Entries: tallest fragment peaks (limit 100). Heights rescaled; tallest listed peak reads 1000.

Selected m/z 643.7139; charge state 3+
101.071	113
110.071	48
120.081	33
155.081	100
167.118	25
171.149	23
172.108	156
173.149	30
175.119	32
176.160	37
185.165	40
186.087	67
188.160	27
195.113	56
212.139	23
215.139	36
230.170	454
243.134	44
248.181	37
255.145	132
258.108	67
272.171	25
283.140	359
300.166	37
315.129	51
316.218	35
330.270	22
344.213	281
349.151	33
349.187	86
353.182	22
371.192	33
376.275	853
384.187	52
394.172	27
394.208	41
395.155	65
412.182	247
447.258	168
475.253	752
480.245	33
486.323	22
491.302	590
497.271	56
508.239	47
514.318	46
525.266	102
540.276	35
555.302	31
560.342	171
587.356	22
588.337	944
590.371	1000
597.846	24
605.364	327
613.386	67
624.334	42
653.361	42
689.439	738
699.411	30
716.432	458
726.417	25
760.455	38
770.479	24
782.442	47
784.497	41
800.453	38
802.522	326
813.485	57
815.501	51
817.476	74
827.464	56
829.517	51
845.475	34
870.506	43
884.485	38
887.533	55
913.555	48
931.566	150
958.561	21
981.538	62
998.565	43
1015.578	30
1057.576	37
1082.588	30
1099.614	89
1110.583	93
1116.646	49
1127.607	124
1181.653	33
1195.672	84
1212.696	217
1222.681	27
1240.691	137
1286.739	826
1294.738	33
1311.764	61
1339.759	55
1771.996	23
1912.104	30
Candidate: NMIK(+229.16)PGQELVVDK(+229.16), high, 99%
Formula: C80[13C]8H151N19[15N]2O24S
Calculated mass: 1928.1171 Da
Error: +1.5 ppm
Share of listed intensity explained: 52%
Precursor neutral mass: 1928.120 Da
Order not fixed by the main ion series: N1-K4
Ion assignments: 590.37: y3 | 376.28: y1 | 689.44: y4 | 491.30: y2 | 716.43: b4 | 230.17: intact tag | 283.14: PGQ internal | 802.52: y5 | 412.18: PGQE internal | 1212.70: a9 | 931.57: y6 | 1240.69: b9 | 1127.61: b8 | 101.07: Q immonium | 525.27: PGQEL internal | 1110.58: b8-17 | 1099.61: y8-17 | 981.54: b7-17 | 1311.76: a10 | 813.49: b5 | 1339.76: b10 | 315.13: GQE internal | 1116.65: y8 | 913.56: y6-18 | 998.57: b7 | 870.51: b6 | 624.33: PGQELV internal | 371.19: QEL internal | 555.30: b8-18^2+ | 699.41: b4-17 | 1222.68: b9-18 | 353.18: QEL-18 internal

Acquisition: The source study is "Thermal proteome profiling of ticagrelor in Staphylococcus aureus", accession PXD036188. The sample under study is from Staphylococcus aureus. Sample details: tmt mix: ticagrelor doses and temperatures (2D thermal proteome profiling). The enzyme used for digestion was trypsin. Measurements were performed with Q Exactive as the instrument.